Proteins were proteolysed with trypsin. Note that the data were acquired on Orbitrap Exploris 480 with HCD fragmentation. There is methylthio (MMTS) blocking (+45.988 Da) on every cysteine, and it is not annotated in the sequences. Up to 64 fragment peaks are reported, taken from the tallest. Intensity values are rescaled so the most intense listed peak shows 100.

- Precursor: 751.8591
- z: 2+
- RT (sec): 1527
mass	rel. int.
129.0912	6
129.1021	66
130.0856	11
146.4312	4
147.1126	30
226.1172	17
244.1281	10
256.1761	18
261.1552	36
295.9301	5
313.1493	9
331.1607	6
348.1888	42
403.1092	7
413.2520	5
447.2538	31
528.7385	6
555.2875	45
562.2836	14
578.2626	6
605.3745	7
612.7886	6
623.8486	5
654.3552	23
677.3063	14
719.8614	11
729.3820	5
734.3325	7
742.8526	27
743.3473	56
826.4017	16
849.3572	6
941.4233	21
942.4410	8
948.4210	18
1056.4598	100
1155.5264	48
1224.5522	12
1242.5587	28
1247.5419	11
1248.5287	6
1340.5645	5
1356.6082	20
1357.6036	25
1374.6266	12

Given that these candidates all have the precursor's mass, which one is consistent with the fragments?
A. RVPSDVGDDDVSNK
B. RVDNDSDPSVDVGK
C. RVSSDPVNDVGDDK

A
Per candidate, the matched b and y ions number 20 for A, 4 for B and 4 for C.

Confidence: 99%
Peak identities: {"129.1021": "y1-H2O", "130.0856": "y1-NH3", "147.1126": "y1", "244.1281": "y2-NH3", "256.1761": "b2", "261.1552": "y2", "331.1607": "y3-NH3", "348.1888": "y3", "403.1092": "internal GDDD", "447.2538": "y4", "528.7385": "b10++", "555.2875": "b5", "562.2836": "y5", "578.2626": "b11++", "654.3552": "b6", "677.3063": "y6", "742.8526": "prec-H2O++", "743.3473": "prec-NH3++", "826.4017": "b8", "849.3572": "y8", "941.4233": "b9", "948.4210": "y9", "1056.4598": "b10", "1155.5264": "b11", "1224.5522": "b12-H2O", "1242.5587": "b12", "1247.5419": "y12", "1356.6082": "b13", "1357.6036": "b13 iso1"}